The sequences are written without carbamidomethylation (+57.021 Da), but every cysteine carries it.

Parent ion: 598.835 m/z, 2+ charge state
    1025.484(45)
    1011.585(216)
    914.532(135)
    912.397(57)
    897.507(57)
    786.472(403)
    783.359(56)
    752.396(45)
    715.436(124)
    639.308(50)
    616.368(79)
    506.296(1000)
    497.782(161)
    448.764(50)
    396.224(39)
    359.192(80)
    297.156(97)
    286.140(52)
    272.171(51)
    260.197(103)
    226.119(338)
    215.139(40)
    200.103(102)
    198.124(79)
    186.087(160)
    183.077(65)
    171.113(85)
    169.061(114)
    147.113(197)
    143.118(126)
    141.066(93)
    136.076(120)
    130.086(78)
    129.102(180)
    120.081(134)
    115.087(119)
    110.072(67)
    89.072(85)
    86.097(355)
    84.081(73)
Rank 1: not identified
Observed mass: 1195.655 Da

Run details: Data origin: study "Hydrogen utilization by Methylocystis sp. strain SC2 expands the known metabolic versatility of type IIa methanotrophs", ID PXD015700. The sample originates from Methylocystis hydrogenophila. Cell pellets lysed by sonication in 2% sodium deoxycholate with TCEP at 95 °C, alkylated with iodoacetamide, digested with LysC and trypsin, SDC removed with TFA, C18 desalted; label-free LC-MS/MS on Q Exactive. Experimental condition: strain: SC2; material: cells. Proteolysis was carried out with trypsin. The instrument in this experiment was Q Exactive.